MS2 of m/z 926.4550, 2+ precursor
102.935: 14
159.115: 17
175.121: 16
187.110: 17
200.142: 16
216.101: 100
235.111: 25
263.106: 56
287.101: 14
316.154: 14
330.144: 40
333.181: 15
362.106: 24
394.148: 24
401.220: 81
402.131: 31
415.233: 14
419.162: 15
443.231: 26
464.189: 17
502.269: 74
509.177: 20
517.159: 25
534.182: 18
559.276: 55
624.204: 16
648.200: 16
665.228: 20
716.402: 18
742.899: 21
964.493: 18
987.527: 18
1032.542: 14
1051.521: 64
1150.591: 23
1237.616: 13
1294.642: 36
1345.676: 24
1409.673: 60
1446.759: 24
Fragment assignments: 159.115 (internal SV-CO) | 175.121 (y1) | 187.110 (internal SV) | 216.101 (b2) | 330.144 (b3) | 401.220 (y3) | 415.233 (a4) | 443.231 (b4) | 502.269 (y4) | 716.402 (y6) | 964.493 (y8) | 987.527 (y9-CH4SO) | 1051.521 (y9) | 1150.591 (y10) | 1237.616 (y11) | 1294.642 (y12) | 1345.676 (y13-CH4SO) | 1409.673 (y13)
Interpretation: NTNIDGSVSTM(ox)TITPER
Confidence in the match: near certain, 99%
Modifications: oxidation on M11 | Explained intensity: 57% | Cleavages seen: 12 of 16 | Measured neutral mass: 1850.895 Da

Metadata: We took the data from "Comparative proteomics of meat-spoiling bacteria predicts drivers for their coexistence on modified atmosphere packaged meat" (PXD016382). Conditions of this sample: material: bacterial cells; medium: meat simulation medium; time: exponential growth phase. The digestion used trypsin. Note that the data were acquired on Q Exactive HF-X with HCD fragmentation.